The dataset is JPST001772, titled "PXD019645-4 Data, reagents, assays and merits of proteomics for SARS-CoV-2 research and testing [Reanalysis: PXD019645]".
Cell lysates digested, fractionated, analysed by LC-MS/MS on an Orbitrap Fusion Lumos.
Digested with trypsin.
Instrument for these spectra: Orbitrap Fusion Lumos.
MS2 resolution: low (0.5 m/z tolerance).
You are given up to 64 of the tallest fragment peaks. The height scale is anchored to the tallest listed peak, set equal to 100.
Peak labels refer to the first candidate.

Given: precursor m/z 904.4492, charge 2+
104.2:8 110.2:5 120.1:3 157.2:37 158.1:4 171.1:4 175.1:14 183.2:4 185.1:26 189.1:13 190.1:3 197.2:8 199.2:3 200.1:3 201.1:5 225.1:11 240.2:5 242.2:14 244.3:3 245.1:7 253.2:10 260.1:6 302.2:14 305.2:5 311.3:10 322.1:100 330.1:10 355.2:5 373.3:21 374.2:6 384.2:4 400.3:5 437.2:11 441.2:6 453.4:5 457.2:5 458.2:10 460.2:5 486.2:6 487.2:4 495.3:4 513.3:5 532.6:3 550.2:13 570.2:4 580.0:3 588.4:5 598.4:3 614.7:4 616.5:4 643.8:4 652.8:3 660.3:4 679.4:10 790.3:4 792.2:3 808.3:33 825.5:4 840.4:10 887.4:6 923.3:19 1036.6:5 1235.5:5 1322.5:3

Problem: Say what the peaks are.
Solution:
ion	m/z
y1	175.1
y2	322.1
y3	437.2
y4	550.2
y5	679.4
y6	808.3
y7	923.3
y8	1036.6
y10	1235.5
b2	185.1
b4	373.3
b5	486.2
y6-H2O	790.3
b4-H2O	355.2
a2	157.2
a5	458.2
immonium M	104.2
immonium F	120.1
b4 13C	374.2

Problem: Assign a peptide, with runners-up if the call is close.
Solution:
1) ALMGLSAQLDEELDFR, probability 98%

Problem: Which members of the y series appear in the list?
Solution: y1, y2, y3, y4, y5, y6, y7, y8 and y10.